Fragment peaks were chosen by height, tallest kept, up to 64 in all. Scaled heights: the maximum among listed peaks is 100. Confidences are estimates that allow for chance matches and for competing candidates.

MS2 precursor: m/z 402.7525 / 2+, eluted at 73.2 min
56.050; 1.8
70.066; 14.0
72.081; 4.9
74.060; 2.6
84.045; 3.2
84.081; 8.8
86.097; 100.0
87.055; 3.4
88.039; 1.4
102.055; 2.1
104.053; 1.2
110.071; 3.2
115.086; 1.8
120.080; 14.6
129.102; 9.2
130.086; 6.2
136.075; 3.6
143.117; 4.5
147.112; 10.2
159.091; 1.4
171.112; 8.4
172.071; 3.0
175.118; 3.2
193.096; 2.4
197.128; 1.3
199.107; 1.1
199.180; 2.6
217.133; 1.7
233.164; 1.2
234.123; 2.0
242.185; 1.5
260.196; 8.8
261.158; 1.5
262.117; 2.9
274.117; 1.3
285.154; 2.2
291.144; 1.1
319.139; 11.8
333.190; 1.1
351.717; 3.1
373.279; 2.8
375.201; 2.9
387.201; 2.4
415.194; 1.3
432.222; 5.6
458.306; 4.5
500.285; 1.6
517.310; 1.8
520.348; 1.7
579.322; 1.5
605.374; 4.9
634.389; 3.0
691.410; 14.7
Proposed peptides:
#1 LGNFILK [0.99]
Elemental formula: C39H65N9O9; Calculated mass: 803.4905 Da; Precursor mass error: -0.1 ppm; Intensity explained: 75%; Bond coverage: 6 of 6; Neutral mass: 803.490 Da; Order not shown by the fragments: none
Fragment annotation: y1 147.112, y2 260.196, y3 373.279, y4 520.348, y5 634.389, y6 691.410, b2 171.112, b3 285.154, b4 432.222, y1-18 129.102, y1-17 130.086, y2-18 242.185, b4-17 415.194, a2 143.117, int GN 172.071, int FI-28 233.164, int NF-28 234.123, int FI 261.158, int NF 262.117, int GNF 319.139, int NFI 375.201, imm(K-17) 84.081, imm(L/I) 86.097, imm(N) 87.055, imm(F) 120.080

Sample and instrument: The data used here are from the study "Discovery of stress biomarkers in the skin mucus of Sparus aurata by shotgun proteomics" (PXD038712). Biological source: Sparus aurata. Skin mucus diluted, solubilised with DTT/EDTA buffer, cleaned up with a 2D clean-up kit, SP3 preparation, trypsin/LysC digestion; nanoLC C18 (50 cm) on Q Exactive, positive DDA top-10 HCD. The sample: material: skin mucus; treatment: hypoxia. Proteins were subjected to digestion with trypsin. MS used: Q Exactive.